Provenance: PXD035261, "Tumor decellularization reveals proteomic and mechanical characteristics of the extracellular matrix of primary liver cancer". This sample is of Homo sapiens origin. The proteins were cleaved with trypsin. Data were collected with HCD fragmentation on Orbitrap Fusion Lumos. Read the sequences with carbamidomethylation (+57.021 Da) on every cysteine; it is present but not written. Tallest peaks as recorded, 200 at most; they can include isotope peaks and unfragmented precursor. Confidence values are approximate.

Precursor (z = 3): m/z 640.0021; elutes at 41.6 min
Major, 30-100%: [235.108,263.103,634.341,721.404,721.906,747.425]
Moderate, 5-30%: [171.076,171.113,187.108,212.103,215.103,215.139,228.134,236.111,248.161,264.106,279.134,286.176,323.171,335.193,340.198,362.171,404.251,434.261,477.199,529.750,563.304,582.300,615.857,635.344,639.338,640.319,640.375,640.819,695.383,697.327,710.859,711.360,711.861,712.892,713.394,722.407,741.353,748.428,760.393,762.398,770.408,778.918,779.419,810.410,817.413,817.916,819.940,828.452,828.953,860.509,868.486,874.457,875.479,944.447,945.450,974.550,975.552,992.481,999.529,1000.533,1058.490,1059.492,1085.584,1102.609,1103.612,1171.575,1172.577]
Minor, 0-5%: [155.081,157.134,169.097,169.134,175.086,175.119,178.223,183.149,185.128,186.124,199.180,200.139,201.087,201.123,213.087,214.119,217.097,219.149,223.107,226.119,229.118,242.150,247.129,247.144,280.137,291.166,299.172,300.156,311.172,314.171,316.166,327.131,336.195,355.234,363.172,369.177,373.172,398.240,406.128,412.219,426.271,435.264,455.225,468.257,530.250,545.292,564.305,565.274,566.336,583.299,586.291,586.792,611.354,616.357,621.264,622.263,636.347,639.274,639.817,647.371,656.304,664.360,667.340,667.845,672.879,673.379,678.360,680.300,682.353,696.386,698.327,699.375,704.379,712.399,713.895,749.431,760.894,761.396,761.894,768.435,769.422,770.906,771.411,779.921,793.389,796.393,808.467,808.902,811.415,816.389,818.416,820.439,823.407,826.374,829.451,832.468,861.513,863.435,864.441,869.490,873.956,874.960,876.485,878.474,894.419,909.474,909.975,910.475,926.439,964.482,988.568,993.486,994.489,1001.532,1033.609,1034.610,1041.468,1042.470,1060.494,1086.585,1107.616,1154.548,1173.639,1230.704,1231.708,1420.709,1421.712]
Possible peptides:
* DFVDPNKQNLIAEVSTK, 0.99
Formula: C84H136N22O29; Calculated mass: 1916.9844 Da; Mass error: +0.1 ppm; Protein match: Carbamoyl-phosphate synthase [ammonia], mitochondrial (CPS1, P31327); Position in protein: 191-207; Protein's organism: Homo sapiens; Neutral mass: 1916.984 Da; Order not fixed by the main ion series: D1-F2, T16-K17
Annotation:
y2: 248.161
y3: 335.193
y4: 434.261
y5: 563.304
y6: 634.341
y7: 747.425
y8: 860.509
y9: 974.550
y10: 1102.609
y11: 1230.704
y11^2: 615.857
y12^2: 672.879
y13^2: 721.404
y14^2: 778.918
y15^2: 828.452
b2: 263.103
b3: 362.171
b4: 477.199
b7: 816.389
b8: 944.447
b9: 1058.490
b9^2: 529.750
b10: 1171.575
b10^2: 586.291
y5-H2O: 545.292
y10-NH3: 1085.584
y12-NH3^2: 664.360
y13-H2O^2: 712.399
y13-NH3^2: 712.892
y14-NH3^2: 770.408
y15-NH3^2: 819.940
b8-H2O: 926.439
b9-NH3: 1041.468
b10-NH3: 1154.548
a2: 235.108
IA-CO internal: 157.134
VS-H2O internal: 169.097
IA internal: 185.128
VS internal: 187.108
NL-CO internal: 200.139
AE internal: 201.087
EV-CO internal: 201.123
PN internal: 212.103
DP internal: 213.087
VD internal: 215.103
FV-CO internal: 219.149
NL internal: 228.134
EV internal: 229.118
FV internal: 247.144
AEV internal: 300.156
IAE internal: 314.171
DPN internal: 327.131
PNK internal: 340.198
DPNK internal: 455.225
PNKQ internal: 468.257
PNKQN internal: 582.300
PNKQNL internal: 695.383
a2+i: 236.111
b2+i: 264.106
y3+i: 336.195
b3+i: 363.172
y4+i: 435.264
b9^2+i: 530.250
y5+i: 564.305
PNKQN internal+i: 583.299
b10^2+i: 586.792
y11^2+i: 616.357
y6+i: 635.344
y6+2i: 636.347
y12^2+i: 673.379
PNKQNL internal+i: 696.386
y13-NH3^2+i: 713.394
y13-NH3^2+2i: 713.895
y13^2+i: 721.906
y13^2+2i: 722.407
y7+i: 748.428
y7+2i: 749.431
y14-NH3^2+i: 770.906
y14-NH3^2+2i: 771.411
y14^2+i: 779.419
y14^2+2i: 779.921
y15-NH3^2+i: 820.439
y15^2+i: 828.953
y15^2+2i: 829.451
y8+i: 861.513
b8+i: 945.450
y9+i: 975.552
b9-NH3+i: 1042.470
b9+i: 1059.492
b9+2i: 1060.494
y10-NH3+i: 1086.585
y10+i: 1103.612
b10+i: 1172.577
y11+i: 1231.708